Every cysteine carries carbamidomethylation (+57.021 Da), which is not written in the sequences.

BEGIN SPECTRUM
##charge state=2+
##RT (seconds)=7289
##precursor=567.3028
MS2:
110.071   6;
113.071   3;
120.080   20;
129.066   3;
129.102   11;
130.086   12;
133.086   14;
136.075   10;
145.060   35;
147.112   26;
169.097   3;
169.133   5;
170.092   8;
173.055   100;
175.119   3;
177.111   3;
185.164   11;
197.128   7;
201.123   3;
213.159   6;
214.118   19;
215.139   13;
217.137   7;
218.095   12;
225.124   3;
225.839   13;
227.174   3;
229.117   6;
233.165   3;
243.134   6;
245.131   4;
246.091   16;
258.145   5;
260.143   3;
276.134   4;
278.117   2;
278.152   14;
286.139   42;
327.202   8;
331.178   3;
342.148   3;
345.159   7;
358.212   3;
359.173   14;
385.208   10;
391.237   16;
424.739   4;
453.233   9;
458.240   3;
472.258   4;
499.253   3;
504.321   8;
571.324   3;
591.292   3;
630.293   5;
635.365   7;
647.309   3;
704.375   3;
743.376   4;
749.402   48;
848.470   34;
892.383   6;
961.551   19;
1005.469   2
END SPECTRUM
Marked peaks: 147.112 is y1 +K, 278.152 is y2 +M, 391.237 is y3 +L, 504.321 is y4 +I, 635.365 is y5 +M, 749.402 is y6 +N, 848.470 is y7 +V, 424.739 is y7²⁺, 961.551 is y8 +L, 173.055 is b1 +[+43.0058]-E, 286.139 is b2 +L, 385.208 is b3 +V, 499.253 is b4 +N, 630.293 is b5 +M, 743.376 is b6 +I, 129.102 is y1-H2O, 130.086 is y1-NH3, 260.143 is y2-H2O, 145.060 is a1, 258.145 is a2, 185.164 is LV-CO internal, 213.159 is LV internal, 214.118 is VN internal, 217.137 is MI-CO internal, 218.095 is NM-CO internal, 227.174 is IL internal, 245.131 is MI internal, 246.091 is NM internal, 327.202 is LVN internal, 345.159 is VNM internal, 358.212 is MIL internal, 359.173 is NMI internal, 458.240 is LVNM internal, 472.258 is NMIL internal
Interpretation: [+43.0058]-ELVNMILMK (0.90)
Mass error: -6.5 ppm
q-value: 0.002
Taxon: Homo sapiens

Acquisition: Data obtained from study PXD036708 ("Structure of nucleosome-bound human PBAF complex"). The sample originates from Homo sapiens. Experimental condition: strain: Expi293F; material: purified recombinant PBAF complex bound to acetylated nucleosome; treatment: DSS cross-linking with ADP-BeF3. Digested with trypsin. Fragmentation was carried out by HCD, with Q Exactive as the instrument.